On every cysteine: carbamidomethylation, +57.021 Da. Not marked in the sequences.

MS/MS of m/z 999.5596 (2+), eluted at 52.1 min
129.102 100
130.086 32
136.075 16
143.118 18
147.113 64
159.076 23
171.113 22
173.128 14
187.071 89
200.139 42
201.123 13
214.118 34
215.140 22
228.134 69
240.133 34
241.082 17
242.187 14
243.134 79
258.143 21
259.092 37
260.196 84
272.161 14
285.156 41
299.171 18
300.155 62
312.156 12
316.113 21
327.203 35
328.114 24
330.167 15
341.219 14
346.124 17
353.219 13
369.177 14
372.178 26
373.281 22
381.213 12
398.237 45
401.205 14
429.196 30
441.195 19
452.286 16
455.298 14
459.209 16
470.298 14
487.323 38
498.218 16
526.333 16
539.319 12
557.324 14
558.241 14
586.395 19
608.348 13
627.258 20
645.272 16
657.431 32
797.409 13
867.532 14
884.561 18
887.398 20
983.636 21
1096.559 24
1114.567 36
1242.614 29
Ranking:
  GEIEESLEKVQVAVNILK (prob. 99%)
PTMs: none | Chemical formula: C88H152N22O30 | Monoisotopic mass: 1997.1045 Da | Mass error: +0.1 ppm | Bonds covered: 14 of 17 | Precursor neutral mass: 1997.105 Da | Residues the ladder does not order: G1-E2, L7-E8, K9-V10
Annotated peaks:
- y1-H2O, 129.102
- y1-NH3, 130.086
- internal VA-CO, 143.118
- y1, 147.113
- a2, 159.076
- internal VA, 171.113
- internal SL-CO, 173.128
- b2, 187.071
- internal VQ-CO, 200.139
- internal SL, 201.123
- internal VN, 214.118
- internal EI-CO, 215.140
- internal VQ, 228.134
- internal EK-H2O, 240.133
- internal EE-H2O, 241.082
- y2-H2O, 242.187
- internal EI, 243.134
- internal EK, 258.143
- internal EE, 259.092
- y2, 260.196
- a3, 272.161
- internal AVN, 285.156
- internal QVA, 299.171
- b3, 300.155
- internal ESL-H2O, 312.156
- internal VQV, 327.203
- internal EES-H2O, 328.114
- internal ESL, 330.167
- internal NIL, 341.219
- internal EES, 346.124
- internal EIE, 372.178
- y3, 373.281
- internal VQVA, 398.237
- a4, 401.205
- b4, 429.196
- internal KVQV, 455.298
- internal IEES, 459.209
- y4-NH3, 470.298
- y4, 487.323
- b5, 558.241
- y5, 586.395
- b6-H2O, 627.258
- b6, 645.272
- y6, 657.431
- y8-NH3, 867.532
- y8, 884.561
- b8, 887.398
- b10-H2O, 1096.559
- b10, 1114.567
- b11, 1242.614

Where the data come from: Experimental condition: run type: standard. The peptide ions were fragmented by HCD. Sample: chemically synthesised peptides.